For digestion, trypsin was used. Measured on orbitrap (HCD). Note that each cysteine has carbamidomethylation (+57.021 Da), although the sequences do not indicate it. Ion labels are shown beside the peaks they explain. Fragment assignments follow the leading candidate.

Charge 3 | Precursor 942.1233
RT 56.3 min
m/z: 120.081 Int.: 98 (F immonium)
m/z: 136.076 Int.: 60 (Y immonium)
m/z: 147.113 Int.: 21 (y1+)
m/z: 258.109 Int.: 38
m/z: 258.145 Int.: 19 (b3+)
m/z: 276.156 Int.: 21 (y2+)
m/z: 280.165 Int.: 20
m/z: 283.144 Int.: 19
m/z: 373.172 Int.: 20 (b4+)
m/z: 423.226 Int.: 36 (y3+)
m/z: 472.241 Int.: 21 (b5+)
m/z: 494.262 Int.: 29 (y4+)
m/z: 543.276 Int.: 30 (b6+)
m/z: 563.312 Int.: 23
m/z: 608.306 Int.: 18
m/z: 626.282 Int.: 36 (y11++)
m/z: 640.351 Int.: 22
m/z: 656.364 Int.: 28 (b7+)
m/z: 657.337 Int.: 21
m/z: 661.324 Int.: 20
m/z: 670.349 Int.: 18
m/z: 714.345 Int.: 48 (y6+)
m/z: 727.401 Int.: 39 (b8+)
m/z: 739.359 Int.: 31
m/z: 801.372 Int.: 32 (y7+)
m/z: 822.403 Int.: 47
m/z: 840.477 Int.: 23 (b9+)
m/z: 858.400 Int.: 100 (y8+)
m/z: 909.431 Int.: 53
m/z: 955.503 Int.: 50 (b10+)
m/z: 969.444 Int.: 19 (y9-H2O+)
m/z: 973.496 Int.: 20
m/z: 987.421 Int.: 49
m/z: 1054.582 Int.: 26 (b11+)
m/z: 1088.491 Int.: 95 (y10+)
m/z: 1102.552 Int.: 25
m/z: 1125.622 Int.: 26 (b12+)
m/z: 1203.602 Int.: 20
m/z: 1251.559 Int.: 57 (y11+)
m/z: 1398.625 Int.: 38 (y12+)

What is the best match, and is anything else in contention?
LGSDVALALDVAATEFYTEGSGYAFEK [confident, 99%]

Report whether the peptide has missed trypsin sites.
None present.